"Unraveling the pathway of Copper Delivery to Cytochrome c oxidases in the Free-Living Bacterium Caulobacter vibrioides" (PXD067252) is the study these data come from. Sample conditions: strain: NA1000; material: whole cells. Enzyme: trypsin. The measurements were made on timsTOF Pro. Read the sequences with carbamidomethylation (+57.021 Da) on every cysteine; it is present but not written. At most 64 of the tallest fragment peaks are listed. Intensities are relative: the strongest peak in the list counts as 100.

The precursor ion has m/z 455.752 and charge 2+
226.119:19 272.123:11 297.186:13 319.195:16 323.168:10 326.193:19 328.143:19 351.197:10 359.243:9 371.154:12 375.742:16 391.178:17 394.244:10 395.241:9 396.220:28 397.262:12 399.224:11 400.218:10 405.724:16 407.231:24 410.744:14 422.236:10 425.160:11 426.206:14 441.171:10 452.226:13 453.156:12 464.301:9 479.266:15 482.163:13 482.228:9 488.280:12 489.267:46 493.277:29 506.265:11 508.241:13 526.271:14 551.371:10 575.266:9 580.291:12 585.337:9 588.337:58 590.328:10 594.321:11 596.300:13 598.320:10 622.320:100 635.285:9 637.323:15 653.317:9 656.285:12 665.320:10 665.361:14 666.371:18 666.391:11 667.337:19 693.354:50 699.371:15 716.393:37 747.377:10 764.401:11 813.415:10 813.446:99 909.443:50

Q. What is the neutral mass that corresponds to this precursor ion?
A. With 1.00728 as the proton mass, (m/z − 1.00728) × 2 = 909.489 Da.

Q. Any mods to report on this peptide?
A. None to report.

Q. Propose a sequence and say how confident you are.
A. {"PPQVAEAAK": 0.99}

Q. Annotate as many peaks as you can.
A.
mz,ion
622.320,b6+
813.446,y8+
588.337,y6+
693.354,b7+
489.267,y5+
716.393,y7+
493.277,b5+
407.231,y8++
226.119,PQ internal
699.371,y7-NH3+
665.361,a7+
596.300,PQVAEA internal
272.123,AEA internal
594.321,a6+
764.401,b8+
323.168,b3+
400.218,y4-H2O+
422.236,b4+
394.244,a4+
747.377,b8-NH3+

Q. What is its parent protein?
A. Urocanate hydratase (hutU, B8H2R9), residues 290 to 298.

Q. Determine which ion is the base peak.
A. The ion observed at m/z 622.320 is b6+. It represents the first 6 residues (PPQVAE), charge 1+.

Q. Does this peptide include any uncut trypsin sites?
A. No site was missed.